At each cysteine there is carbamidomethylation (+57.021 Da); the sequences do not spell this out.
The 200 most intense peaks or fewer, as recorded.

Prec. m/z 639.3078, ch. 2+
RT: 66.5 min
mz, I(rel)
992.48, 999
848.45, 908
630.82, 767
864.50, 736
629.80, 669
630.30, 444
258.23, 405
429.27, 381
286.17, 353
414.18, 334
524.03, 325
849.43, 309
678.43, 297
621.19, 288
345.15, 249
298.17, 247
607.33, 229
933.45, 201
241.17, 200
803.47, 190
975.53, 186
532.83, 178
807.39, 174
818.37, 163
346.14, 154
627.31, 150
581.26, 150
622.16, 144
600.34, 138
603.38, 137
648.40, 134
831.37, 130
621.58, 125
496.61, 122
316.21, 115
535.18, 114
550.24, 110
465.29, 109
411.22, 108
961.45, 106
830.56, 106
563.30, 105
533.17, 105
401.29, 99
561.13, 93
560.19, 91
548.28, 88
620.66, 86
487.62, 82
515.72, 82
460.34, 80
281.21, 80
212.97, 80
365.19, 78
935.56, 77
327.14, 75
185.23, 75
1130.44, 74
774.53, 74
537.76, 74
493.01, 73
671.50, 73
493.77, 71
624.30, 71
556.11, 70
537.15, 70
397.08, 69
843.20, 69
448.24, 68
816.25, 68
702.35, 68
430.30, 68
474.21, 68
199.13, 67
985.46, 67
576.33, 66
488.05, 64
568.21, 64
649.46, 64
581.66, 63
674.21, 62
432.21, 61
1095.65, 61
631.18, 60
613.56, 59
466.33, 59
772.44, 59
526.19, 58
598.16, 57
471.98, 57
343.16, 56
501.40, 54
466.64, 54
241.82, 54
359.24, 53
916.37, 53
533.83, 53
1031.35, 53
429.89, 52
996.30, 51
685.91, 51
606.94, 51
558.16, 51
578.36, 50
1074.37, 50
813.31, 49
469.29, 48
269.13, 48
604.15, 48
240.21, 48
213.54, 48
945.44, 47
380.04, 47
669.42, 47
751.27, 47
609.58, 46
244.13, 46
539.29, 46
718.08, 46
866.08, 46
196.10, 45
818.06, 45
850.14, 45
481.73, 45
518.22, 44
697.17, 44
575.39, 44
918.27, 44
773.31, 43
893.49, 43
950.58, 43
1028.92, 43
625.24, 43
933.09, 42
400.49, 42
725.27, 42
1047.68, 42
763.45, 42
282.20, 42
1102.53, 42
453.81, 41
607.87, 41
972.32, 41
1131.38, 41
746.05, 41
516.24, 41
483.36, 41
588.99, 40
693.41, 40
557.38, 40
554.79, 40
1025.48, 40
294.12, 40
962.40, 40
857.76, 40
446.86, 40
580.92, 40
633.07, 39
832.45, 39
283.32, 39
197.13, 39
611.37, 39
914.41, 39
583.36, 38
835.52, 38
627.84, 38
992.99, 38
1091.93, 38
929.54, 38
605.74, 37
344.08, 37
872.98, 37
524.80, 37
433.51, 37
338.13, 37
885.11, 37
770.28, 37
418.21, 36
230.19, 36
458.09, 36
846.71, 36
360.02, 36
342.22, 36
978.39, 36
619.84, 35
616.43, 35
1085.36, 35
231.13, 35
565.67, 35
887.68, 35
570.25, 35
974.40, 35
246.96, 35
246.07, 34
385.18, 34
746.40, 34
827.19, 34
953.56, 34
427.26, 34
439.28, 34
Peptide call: WVQGEAFDPTK, 0.99
Modifications: none
Share of listed intensity explained: 25%
Organism: Prymnesium parvum
Residues whose order the peaks leave open: W1-V2, P9-K11
Peak labels: 992.48 -> y(9), 864.50 -> y(8), 630.30 -> p-H2O²⁺, 258.23 -> a(2), 286.17 -> b(2), 414.18 -> b(3), 678.43 -> y(6), 345.15 -> y(3), 607.33 -> y(5), 933.45 -> b(8), 807.39 -> y(7), 818.37 -> b(7), 600.34 -> b(5), 460.34 -> y(4), 916.37 -> b(8)-NH3

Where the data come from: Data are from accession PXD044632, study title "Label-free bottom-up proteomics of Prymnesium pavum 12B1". The sample under study is from Prymnesium parvum. Sample details: strain: 12B1; material: lyophilized cell pellet; extract: tryptic peptides (urea/SDS lysate). Cleavage enzyme: trypsin. Instrument: Orbitrap Fusion, CID. Fragments were measured at unit resolution, so match them within 0.5 m/z.